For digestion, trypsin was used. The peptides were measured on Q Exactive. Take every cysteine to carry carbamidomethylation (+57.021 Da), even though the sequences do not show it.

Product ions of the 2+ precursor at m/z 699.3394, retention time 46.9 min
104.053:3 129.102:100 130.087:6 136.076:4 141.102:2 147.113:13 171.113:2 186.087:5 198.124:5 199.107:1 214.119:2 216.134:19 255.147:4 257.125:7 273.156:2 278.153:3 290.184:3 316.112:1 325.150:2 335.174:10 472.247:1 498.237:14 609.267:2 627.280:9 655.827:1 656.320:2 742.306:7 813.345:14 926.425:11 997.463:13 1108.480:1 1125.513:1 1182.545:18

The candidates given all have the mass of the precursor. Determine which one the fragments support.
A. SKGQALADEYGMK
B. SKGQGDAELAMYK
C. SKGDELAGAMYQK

Select A (SKGQALADEYGMK). The number of matched b and y ions is 15 for A, 7 for B and 6 for C.

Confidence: near certain, 99%
Annotation: 129.10 -> y1-H2O; 216.13 -> b2; 1182.55 -> y11; 813.35 -> y7; 498.24 -> y4; 997.46 -> y9; 147.11 -> y1; 926.43 -> y8; 335.17 -> y3; 627.28 -> y5; 257.13 -> int GQA; 742.31 -> y6; 130.09 -> y1-NH3; 198.12 -> b2-H2O; 186.09 -> int GQ; 255.15 -> b3-H2O; 136.08 -> Imm-Y; 278.15 -> y2; 104.05 -> Imm-M; 273.16 -> b3; 609.27 -> y5-H2O; 199.11 -> b2-NH3; 472.25 -> b5; 655.83 -> y12++; 316.11 -> int ADE; 1125.51 -> y10